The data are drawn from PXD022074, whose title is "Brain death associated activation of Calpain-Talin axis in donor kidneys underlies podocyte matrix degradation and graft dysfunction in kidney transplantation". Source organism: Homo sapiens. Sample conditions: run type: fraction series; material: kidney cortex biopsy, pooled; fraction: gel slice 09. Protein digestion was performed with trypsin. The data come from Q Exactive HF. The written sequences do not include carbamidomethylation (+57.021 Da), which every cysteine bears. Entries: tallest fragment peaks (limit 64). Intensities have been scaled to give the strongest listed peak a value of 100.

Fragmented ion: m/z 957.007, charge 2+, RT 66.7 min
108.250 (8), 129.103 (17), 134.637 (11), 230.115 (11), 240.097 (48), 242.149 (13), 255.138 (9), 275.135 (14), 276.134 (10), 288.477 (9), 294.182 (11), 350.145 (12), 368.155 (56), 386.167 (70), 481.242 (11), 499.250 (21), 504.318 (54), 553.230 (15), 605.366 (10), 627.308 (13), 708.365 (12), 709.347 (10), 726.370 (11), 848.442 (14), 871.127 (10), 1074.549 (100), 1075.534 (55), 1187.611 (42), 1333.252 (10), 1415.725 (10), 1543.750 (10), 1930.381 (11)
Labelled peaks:
129.10,y1-H2O
230.12,a2
240.10,b2-H2O
242.15,int QI
294.18,y2
368.16,b3-H2O
386.17,b3
481.24,b4-H2O
499.25,b4
504.32,y4
605.37,y5
627.31,b5
708.37,b6-H2O
709.35,b6-NH3
726.37,b6
848.44,y8
1074.55,y10
1187.61,y11
First choice: [Acetyl]-NTQIQVLPEGGETPIFK (0.85)
Mods: acetylation on the N-terminus
Elemental formula: C86H137N21O28
Monoisotopic mass: 1911.9942 Da
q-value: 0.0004
Protein's organism: Homo sapiens